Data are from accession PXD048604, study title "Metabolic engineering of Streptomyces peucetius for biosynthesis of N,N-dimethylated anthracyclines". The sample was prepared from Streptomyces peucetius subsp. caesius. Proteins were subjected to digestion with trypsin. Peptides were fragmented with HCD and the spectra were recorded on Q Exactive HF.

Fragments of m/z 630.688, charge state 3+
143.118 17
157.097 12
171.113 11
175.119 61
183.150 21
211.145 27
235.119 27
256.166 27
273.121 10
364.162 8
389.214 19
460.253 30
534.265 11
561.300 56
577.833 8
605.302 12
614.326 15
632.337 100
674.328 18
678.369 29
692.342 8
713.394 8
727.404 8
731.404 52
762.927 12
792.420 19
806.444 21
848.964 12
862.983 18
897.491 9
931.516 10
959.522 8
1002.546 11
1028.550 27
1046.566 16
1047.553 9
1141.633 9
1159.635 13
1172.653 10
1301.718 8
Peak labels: {"175.119": "y1 +R", "389.214": "y3 +VD", "460.253": "y4 +A", "561.300": "y5 +T", "632.337": "y6 +A", "731.404": "y7 +V", "931.516": "y9 +SL", "1002.546": "y10 +A", "1172.653": "y12 +GI", "1301.718": "y13 +E", "157.097": "b2 +GV", "256.166": "b3 +V", "959.522": "b10", "1046.566": "b11 +S", "1159.635": "b12 +L", "273.121": "y2-NH3", "614.326": "y6-H2O", "713.394": "y7-H2O", "577.833": "y12-H2O++", "1028.550": "b11-H2O", "1141.633": "b12-H2O", "143.118": "int. GI-CO", "171.113": "int. GI", "235.119": "int. PH", "364.162": "int. PHE", "534.265": "int. PHEGI", "605.302": "int. PHEGIA"}
Ranked matches:
- GVVVPHEGIASLVATAVDR	firm, 99%
Calculated monoisotopic mass: 1889.0371 Da
Share of listed intensity explained: 74%
Bond coverage: 13 of 18
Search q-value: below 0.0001
Neutral mass: 1889.042 Da
Order taken from the database: G1-V2, V4-H6, G8-I9, V17-D18